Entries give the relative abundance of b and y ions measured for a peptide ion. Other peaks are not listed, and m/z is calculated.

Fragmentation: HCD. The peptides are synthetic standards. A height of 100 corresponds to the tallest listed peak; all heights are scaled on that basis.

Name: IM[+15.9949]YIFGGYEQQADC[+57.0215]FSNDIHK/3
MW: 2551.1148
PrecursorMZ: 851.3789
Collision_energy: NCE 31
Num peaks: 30
147.113 10 y1
261.127 100 b2
284.172 35 y2
397.256 17 y3
424.190 85 b3
510.732 5 y8++
512.283 11 y4
537.274 19 b4
568.245 3 y9++
603.764 4 y10++
626.326 11 y5
684.343 3 b5
713.358 36 y6
731.823 3 y12++
741.364 2 b6
798.385 9 b7
860.426 20 y7
906.386 7 y15++
934.897 11 y16++
961.449 8 b8
1008.431 20 y17++
1020.457 21 y8
1064.973 5 y18++
1090.491 4 b9
1135.484 33 y9
1146.505 8 y19++
1206.521 34 y10
1334.579 12 y11
1462.638 4 y12
1591.681 4 y13

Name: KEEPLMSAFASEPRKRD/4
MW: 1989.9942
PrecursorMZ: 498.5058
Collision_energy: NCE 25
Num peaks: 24
134.045 9 y1
299.166 2 b5++
336.201 11 y5++
364.686 3 b6++
369.196 15 y9+++
387.187 5 b3
392.876 4 y10+++
408.202 5 b7++
421.886 8 y11+++
443.721 6 b8++
444.238 14 y7++
465.566 10 y12+++
479.757 44 y8++
484.240 15 b4
535.612 2 y14+++
553.291 88 y9++
588.810 39 y10++
597.324 58 b5
632.326 100 y11++
697.846 25 y12++
728.365 18 b6
815.397 6 b7
886.434 8 b8
929.486 5 b16++

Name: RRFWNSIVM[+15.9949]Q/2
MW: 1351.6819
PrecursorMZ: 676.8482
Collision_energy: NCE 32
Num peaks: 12
147.076 69 y1
294.112 62 y2
313.210 14 b2
380.704 13 b5++
393.180 14 y3
424.220 44 b6++
480.762 63 b7++
530.296 100 b8++
603.814 56 b9++
646.357 7 b4
960.516 14 b7
1059.585 20 b8